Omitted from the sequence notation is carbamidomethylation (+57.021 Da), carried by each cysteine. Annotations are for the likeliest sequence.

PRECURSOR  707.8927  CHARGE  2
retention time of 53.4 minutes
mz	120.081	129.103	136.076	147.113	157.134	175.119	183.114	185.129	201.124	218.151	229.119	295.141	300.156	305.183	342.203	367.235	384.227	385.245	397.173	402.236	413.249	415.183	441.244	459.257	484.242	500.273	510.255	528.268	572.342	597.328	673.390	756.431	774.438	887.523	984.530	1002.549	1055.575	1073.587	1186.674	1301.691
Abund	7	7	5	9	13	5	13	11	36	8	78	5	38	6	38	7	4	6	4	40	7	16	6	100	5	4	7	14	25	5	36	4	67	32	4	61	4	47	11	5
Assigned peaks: 147.113 [y1], 218.151 [y2], 305.183 [y3], 402.236 [y4], 459.257 [y5], 572.342 [y6], 673.390 [y7], 774.438 [y8], 887.523 [y9], 1002.549 [y10], 1073.587 [y11], 1186.674 [y12], 1301.691 [y13], 229.119 [b2], 342.203 [b3], 528.268 [b5], 129.103 [y1-H2O], 384.227 [y4-H2O], 441.244 [y5-H2O], 756.431 [y8-H2O], 984.530 [y10-H2O], 1055.575 [y11-H2O], 510.255 [b5-H2O], 201.124 [a2], 500.273 [a5], 157.134 [internal LA-CO], 185.129 [internal LA], 300.156 [internal DLA], 415.183 [internal DLAD]
Peptide candidates:
1. LDLADLTTIGPSAK (99%)
Precursor mass error: -0.5 ppm
Bond coverage: 13 of 13
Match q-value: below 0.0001
Protein: Oxidoreductase (FUG_LOCUS18660, A0A2H3GMG6)
Organism: Gibberella zeae
Observed mass: 1413.771 Da

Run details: This one is from Fusarium graminearum. Conditions of this sample: extract: stress granule-enriched fraction. Protein cleavage by trypsin. MS used: Q Exactive.